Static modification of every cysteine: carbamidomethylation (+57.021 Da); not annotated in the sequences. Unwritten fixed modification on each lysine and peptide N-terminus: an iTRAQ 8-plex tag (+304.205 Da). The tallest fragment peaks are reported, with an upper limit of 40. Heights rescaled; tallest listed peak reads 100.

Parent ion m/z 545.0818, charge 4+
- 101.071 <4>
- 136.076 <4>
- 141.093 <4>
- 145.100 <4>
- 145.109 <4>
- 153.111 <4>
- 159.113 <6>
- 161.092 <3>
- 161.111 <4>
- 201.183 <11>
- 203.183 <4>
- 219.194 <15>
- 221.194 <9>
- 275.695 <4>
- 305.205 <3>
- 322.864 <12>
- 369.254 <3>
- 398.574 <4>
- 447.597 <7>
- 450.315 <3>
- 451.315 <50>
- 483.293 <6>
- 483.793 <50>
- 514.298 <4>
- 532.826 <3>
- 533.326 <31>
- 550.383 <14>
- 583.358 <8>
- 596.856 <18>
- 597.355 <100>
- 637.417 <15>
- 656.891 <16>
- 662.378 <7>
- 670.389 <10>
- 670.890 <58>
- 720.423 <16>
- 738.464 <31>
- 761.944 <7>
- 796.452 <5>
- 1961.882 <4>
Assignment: KNDVQFVTSVK 99%
Chemical formula: C77[13C]21H165N24[15N]3O27; Precursor error: -0.1 ppm; Matched intensity: 69%; Bond coverage: 9 of 10
Peak identities: imm(Q) 101.071, y2^2 275.695, b1^2 369.254, y1 451.315, b3^2 483.793, b4^2 533.326, y2 550.383, b5^2 597.355, y3 637.417, b6-NH3^2 662.378, b6^2 670.890, b7^2 720.423, y4 738.464, b8-H2O^2 761.944

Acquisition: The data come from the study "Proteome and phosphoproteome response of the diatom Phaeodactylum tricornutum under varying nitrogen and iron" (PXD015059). Sample: Phaeodactylum tricornutum. Sample conditions: material: cells; fraction: fraction 1. Acquisition was done on LTQ Orbitrap Velos.